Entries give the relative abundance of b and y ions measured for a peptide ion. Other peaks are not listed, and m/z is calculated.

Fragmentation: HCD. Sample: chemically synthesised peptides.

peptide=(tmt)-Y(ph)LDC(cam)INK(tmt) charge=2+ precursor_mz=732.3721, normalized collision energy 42
mz:376.276 ab:65 (y1)
mz:473.200 ab:89 (b1)
mz:490.319 ab:67 (y2)
mz:586.284 ab:20 (b2)
mz:603.403 ab:18 (y3)
mz:701.311 ab:100 (b3)
mz:763.433 ab:45 (y4)
mz:861.342 ab:32 (b4)
mz:878.460 ab:20 (y5)
mz:974.426 ab:12 (b5)
mz:991.544 ab:16 (y6)
mz:1088.469 ab:11 (b6)

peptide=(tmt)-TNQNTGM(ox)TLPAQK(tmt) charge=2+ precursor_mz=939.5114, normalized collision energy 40
mz:331.218 ab:22 (b1)
mz:376.276 ab:40 (y1)
mz:445.261 ab:21 (b2)
mz:504.334 ab:27 (y2)
mz:517.299 ab:3 (y7^2)
mz:573.319 ab:25 (b3)
mz:575.371 ab:10 (y3)
mz:672.424 ab:100 (y4)
mz:687.362 ab:23 (b4)
mz:785.508 ab:35 (y5)
mz:788.410 ab:13 (b5)
mz:845.431 ab:19 (b6)
mz:886.556 ab:9 (y6)
mz:992.467 ab:3 (b7)
mz:1093.515 ab:3 (b8)
mz:1206.599 ab:2 (b9)

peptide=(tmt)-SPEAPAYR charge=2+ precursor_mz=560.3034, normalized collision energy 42
mz:175.119 ab:100 (y1)
mz:317.202 ab:79 (b1)
mz:338.182 ab:9 (y2)
mz:402.206 ab:1 (y7^2)
mz:409.219 ab:3 (y3)
mz:506.272 ab:29 (y4)
mz:543.298 ab:65 (b3)
mz:577.309 ab:67 (y5)
mz:614.335 ab:79 (b4)
mz:706.352 ab:5 (y6)
mz:711.387 ab:7 (b5)
mz:782.425 ab:25 (b6)
mz:803.405 ab:42 (y7)

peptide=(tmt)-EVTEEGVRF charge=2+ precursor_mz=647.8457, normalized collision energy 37
mz:166.086 ab:6 (y1)
mz:304.164 ab:5 (y5^2)
mz:322.187 ab:8 (y2)
mz:359.213 ab:63 (b1)
mz:458.281 ab:27 (b2)
mz:478.277 ab:57 (y4)
mz:559.329 ab:23 (b3)
mz:565.306 ab:25 (b8^2)
mz:607.320 ab:31 (y5)
mz:688.371 ab:69 (b4)
mz:736.362 ab:4 (y6)
mz:817.414 ab:54 (b5)
mz:837.410 ab:21 (y7)
mz:874.436 ab:100 (b6)
mz:936.479 ab:38 (y8)
mz:973.504 ab:26 (b7)

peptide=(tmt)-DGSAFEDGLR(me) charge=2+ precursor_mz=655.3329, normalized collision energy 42
mz:189.135 ab:100 (y1)
mz:302.219 ab:3 (y2)
mz:345.197 ab:28 (b1)
mz:359.240 ab:99 (y3)
mz:402.219 ab:8 (b2)
mz:474.267 ab:7 (y4)
mz:489.251 ab:16 (b3)
mz:560.288 ab:27 (b4)
mz:707.356 ab:10 (b5)
mz:836.399 ab:2 (b6)
mz:951.426 ab:4 (b7)
mz:965.469 ab:2 (y9)
mz:1008.447 ab:2 (b8)

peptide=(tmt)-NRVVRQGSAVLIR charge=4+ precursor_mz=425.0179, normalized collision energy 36
mz:175.119 ab:71 (y1)
mz:201.147 ab:4 (y3^2)
mz:250.661 ab:13 (b2^2)
mz:250.681 ab:2 (y4^2)
mz:285.522 ab:9 (b5^3)
mz:286.200 ab:3 (y5^2)
mz:288.203 ab:38 (y2)
mz:300.195 ab:2 (b3^2)
mz:328.208 ab:2 (b6^3)
mz:344.213 ab:4 (b1)
mz:347.216 ab:4 (b7^3)
mz:349.729 ab:5 (b4^2)
mz:366.896 ab:14 (y10^3)
mz:376.226 ab:7 (b8^3)
mz:399.905 ab:21 (b9^3)
mz:401.287 ab:100 (y3)
mz:427.780 ab:16 (b5^2)
mz:432.928 ab:40 (b10^3)
mz:451.953 ab:2 (y12^3)
mz:470.623 ab:25 (b11^3)
mz:491.809 ab:2 (b6^2)
mz:500.355 ab:35 (y4)
mz:508.317 ab:6 (b12^3)
mz:520.320 ab:1 (b7^2)
mz:549.841 ab:10 (y10^2)
mz:563.836 ab:4 (b8^2)
mz:571.393 ab:18 (y5)
mz:599.354 ab:31 (b9^2)
mz:648.889 ab:28 (b10^2)
mz:658.425 ab:6 (y6)
mz:705.431 ab:10 (b11^2)
mz:715.446 ab:6 (y7)
mz:843.505 ab:3 (y8)

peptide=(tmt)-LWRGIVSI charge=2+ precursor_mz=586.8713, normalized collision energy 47
mz:132.102 ab:44 (y1)
mz:219.134 ab:50 (y2)
mz:343.254 ab:100 (b1)
mz:371.732 ab:40 (b4^2)
mz:428.274 ab:18 (b5^2)
mz:477.808 ab:12 (b6^2)
mz:521.324 ab:12 (b7^2)
mz:529.334 ab:58 (b2)
mz:644.409 ab:14 (y6)
mz:830.488 ab:26 (y7)
mz:855.540 ab:10 (b5)

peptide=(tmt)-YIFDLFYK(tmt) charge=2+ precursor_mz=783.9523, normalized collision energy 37
mz:376.276 ab:44 (y1)
mz:393.234 ab:83 (b1)
mz:506.318 ab:45 (b2)
mz:539.339 ab:43 (y2)
mz:653.386 ab:16 (b3)
mz:686.407 ab:33 (y3)
mz:768.413 ab:100 (b4)
mz:799.492 ab:54 (y4)
mz:881.497 ab:35 (b5)
mz:914.518 ab:20 (y5)
mz:1028.565 ab:27 (b6)
mz:1061.587 ab:35 (y6)
mz:1174.671 ab:22 (y7)
mz:1191.629 ab:10 (b7)

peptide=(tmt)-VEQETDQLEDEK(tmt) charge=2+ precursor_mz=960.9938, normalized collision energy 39
mz:329.239 ab:85 (b1)
mz:376.276 ab:75 (y1)
mz:458.281 ab:72 (b2)
mz:505.318 ab:100 (y2)
mz:586.340 ab:30 (b3)
mz:620.345 ab:28 (y3)
mz:715.382 ab:28 (b4)
mz:749.388 ab:18 (y4)
mz:816.430 ab:9 (b5)
mz:862.472 ab:11 (y5)
mz:931.457 ab:47 (b6)
mz:990.531 ab:13 (y6)
mz:1059.516 ab:19 (b7)
mz:1105.557 ab:6 (y7)
mz:1172.600 ab:7 (b8)
mz:1206.605 ab:7 (y8)
mz:1301.642 ab:4 (b9)
mz:1335.648 ab:3 (y9)
mz:1416.669 ab:5 (b10)

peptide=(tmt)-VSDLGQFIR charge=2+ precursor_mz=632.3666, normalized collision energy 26
mz:175.119 ab:29 (y1)
mz:288.203 ab:2 (y2)
mz:329.239 ab:21 (b1)
mz:416.271 ab:4 (b2)
mz:435.271 ab:3 (y3)
mz:531.298 ab:100 (b3)
mz:620.352 ab:5 (y5)
mz:644.382 ab:8 (b4)
mz:701.403 ab:5 (b5)
mz:733.436 ab:92 (y6)
mz:829.462 ab:24 (b6)
mz:848.462 ab:3 (y7)
mz:935.495 ab:26 (y8)
mz:976.530 ab:22 (b7)
mz:1089.614 ab:18 (b8)